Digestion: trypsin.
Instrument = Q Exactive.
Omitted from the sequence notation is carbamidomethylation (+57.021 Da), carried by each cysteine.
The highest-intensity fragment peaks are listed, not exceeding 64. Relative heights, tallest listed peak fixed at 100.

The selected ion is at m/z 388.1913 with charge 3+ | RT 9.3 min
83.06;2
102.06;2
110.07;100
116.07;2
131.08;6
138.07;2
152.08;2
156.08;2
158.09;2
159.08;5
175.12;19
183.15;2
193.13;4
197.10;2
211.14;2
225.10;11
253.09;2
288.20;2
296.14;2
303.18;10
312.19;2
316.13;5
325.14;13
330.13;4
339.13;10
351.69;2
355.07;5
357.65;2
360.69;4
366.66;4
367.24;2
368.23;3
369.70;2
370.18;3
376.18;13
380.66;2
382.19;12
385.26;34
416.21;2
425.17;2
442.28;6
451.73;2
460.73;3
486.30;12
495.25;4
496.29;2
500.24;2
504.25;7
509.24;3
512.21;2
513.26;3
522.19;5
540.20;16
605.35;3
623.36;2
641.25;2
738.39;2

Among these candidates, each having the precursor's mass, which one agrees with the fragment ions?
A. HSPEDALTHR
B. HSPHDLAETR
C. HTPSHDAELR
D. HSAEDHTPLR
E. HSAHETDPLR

Choose D, HSAEDHTPLR. Series b and y, matched ions: 3 for A, 3 for B, 3 for C, 15 for D and 7 for E.

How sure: near certain, 99%
What each peak is:
imm(E)	102.06
imm(H)	110.07
int. SA-CO	131.08
y1-NH3	158.09
int. SA	159.08
y1	175.12
int. PL-CO	183.15
y3^2	193.13
a2	197.10
int. PL	211.14
b2	225.10
int. DH	253.09
y2	288.20
b3	296.14
y5-H2O^2	303.18
y5^2	312.19
b6-H2O^2	330.13
b6^2	339.13
y6-H2O^2	360.69
y3-H2O	367.24
y3-NH3	368.23
y6^2	369.70
b7-H2O^2	380.66
parent-H2O^3	382.19
y3	385.26
b4	425.17
y8-H2O^2	460.73
y4	486.30
y9-H2O^2	504.25
a5	512.21
y9^2	513.26
b5-H2O	522.19
b5	540.20
y5-H2O	605.35
y5	623.36
y6	738.39